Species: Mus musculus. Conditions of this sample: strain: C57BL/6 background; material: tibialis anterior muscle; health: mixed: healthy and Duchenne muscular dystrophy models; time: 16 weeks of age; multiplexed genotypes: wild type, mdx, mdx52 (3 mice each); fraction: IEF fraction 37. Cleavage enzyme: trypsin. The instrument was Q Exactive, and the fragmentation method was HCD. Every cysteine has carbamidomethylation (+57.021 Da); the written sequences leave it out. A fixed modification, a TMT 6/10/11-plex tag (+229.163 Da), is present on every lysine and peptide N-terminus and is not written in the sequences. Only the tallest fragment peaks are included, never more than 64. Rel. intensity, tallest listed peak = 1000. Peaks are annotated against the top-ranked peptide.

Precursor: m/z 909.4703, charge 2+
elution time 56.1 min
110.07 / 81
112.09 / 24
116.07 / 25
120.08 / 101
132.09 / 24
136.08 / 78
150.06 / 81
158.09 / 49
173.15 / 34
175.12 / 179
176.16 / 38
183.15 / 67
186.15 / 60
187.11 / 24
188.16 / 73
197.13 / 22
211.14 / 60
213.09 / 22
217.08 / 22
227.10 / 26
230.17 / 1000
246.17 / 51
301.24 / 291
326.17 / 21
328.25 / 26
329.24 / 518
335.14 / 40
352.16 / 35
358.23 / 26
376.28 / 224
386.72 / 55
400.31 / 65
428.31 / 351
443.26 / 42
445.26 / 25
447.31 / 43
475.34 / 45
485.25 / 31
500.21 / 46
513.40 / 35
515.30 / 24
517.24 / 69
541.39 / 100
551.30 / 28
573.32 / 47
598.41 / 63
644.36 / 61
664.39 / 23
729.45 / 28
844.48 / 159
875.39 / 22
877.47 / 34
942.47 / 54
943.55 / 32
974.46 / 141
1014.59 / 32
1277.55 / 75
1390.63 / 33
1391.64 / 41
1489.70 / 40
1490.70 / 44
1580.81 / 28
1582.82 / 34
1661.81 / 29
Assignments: no ion series assigned
Match: unassigned